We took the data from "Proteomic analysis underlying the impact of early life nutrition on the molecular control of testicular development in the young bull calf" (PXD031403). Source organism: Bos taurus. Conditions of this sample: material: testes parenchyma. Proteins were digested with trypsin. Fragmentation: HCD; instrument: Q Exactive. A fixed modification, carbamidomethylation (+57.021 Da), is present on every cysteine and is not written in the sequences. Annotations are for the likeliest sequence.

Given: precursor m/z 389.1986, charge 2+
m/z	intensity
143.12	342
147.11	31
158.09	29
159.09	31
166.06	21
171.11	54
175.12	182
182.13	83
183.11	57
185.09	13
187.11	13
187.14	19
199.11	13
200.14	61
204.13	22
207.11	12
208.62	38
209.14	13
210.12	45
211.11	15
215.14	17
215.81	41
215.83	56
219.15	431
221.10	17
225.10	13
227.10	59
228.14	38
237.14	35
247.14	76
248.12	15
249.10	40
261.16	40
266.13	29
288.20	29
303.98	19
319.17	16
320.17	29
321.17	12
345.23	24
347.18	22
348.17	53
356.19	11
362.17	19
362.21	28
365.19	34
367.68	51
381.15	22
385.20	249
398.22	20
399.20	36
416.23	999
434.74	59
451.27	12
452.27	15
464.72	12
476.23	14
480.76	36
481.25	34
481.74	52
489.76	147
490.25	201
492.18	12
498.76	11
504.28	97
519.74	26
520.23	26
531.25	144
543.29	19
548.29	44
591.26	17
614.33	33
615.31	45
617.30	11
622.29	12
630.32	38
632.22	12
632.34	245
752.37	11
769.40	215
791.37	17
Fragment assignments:
175.12  y1
319.17  y3
416.23  y4
208.62  y4 2+
531.25  y5
630.32  y6
247.14  b2
362.17  b3
158.09  y1-NH3
398.22  y4-H2O
399.20  y4-NH3
219.15  a2
Peptide candidates:
#1 FVDPGSR, near certain
Bonds covered: 5 of 6 | Organism: Bos taurus | Observed mass: 776.383 Da | Order not shown by the fragments: G5-S6